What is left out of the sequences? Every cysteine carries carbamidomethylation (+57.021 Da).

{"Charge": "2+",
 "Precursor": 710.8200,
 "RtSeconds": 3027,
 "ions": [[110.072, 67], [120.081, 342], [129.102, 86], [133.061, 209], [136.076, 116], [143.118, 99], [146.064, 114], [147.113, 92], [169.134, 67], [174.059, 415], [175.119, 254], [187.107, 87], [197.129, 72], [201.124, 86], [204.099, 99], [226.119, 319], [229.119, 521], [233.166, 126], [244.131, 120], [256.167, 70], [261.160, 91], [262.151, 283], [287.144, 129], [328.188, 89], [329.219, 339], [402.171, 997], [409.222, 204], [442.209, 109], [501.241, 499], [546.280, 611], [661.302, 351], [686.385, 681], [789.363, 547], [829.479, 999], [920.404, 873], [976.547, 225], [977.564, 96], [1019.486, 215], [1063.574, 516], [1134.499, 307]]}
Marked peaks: 175.119 -> y1 | 262.151 -> y2 | 409.222 -> y3 | 546.280 -> y4 | 661.302 -> y5 | 789.363 -> y6 | 920.404 -> y7 | 1019.486 -> y8 | 1134.499 -> y9 | 174.059 -> b1 | 287.144 -> b2 | 402.171 -> b3 | 501.241 -> b4 | 146.064 -> a1 | 201.124 -> int(LD-CO) | 229.119 -> int(LD) | 328.188 -> int(LDV) | 110.072 -> immonium H | 120.081 -> immonium F
Call: [Acetyl]-MLDVMQDHFSR (secure)
Molecular formula: C60H93N17O19S2 | Error: -1.4 ppm | Share of listed intensity explained: 60% | Backbone bonds with an ion: 10 of 10 | Precursor neutral mass: 1419.625 Da | Residues whose order the peaks leave open: none

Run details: Sample organism: Homo sapiens. The peptide ions were fragmented by HCD.